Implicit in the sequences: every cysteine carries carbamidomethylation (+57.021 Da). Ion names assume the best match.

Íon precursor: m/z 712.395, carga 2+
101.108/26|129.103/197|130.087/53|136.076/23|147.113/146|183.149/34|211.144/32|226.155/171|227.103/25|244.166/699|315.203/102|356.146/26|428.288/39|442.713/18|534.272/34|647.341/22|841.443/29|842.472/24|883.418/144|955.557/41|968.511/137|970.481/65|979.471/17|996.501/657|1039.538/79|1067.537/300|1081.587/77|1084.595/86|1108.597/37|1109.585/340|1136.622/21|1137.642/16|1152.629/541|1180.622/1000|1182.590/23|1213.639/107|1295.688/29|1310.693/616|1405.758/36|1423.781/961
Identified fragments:
m/z 101.108: imm K
m/z 129.103: y_1-H2O
m/z 130.087: y_1-NH3
m/z 147.113: y_1
m/z 183.149: a_2
m/z 211.144: b_2
m/z 226.155: y_2-H2O
m/z 227.103: internal PE
m/z 244.166: y_2
m/z 315.203: y_3
m/z 356.146: internal PEE
m/z 428.288: y_4
m/z 647.341: y_11-NH3^2
m/z 842.472: y_7
m/z 955.557: y_8
m/z 968.511: a_8
m/z 979.471: b_8-NH3
m/z 996.501: b_8
m/z 1081.587: a_9
m/z 1084.595: y_9
m/z 1109.585: b_9
m/z 1152.629: a_10
m/z 1180.622: b_10
m/z 1213.639: y_10
m/z 1310.693: y_11
m/z 1423.781: p
Top candidate: LPEEIREEIAPK (confident, 99%)
Modified residues: none | Chemical formula: C63H106N16O21 | Monoisotopic mass: 1422.7718 Da | Source protein: ATP-dependent protease ATPase subunit HslU (hslU, A0A0B7GV17)

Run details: Sample conditions: organism: Treponema phagedenis; material: cell pellet. The sample was digested using trypsin. Data acquired on Q Exactive.